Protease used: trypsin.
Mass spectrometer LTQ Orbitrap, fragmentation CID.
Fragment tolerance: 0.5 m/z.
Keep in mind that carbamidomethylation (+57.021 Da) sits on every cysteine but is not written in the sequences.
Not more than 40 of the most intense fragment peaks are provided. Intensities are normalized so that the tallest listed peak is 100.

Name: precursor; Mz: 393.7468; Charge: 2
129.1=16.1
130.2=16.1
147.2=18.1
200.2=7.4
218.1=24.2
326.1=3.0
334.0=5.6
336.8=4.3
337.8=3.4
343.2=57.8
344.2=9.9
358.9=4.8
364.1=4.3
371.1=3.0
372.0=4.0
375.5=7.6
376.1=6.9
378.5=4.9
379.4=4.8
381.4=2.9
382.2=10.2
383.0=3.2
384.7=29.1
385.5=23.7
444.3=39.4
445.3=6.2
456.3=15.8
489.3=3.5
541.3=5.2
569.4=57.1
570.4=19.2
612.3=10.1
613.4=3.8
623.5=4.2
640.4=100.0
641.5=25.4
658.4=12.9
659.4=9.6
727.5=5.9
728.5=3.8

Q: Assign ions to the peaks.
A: 147.2 = y1; 218.1 = y2; 444.3 = y4; 343.2 = b3; 456.3 = b4; 569.4 = b5; 640.4 = b6; 130.2 = y1-NH3; 326.1 = b3-NH3; 623.5 = b6-NH3; 129.1 = a1 or y1-H2O; 384.7 = precursor-H2O++; 445.3 = y4 iso1; 570.4 = b5 iso1; 641.5 = b6 iso1

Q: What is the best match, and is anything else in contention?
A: RADLLAK (0.98)

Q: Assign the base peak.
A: m/z 640.4 corresponds to b6, i.e. the first 6 residues (RADLLA), charge 1+.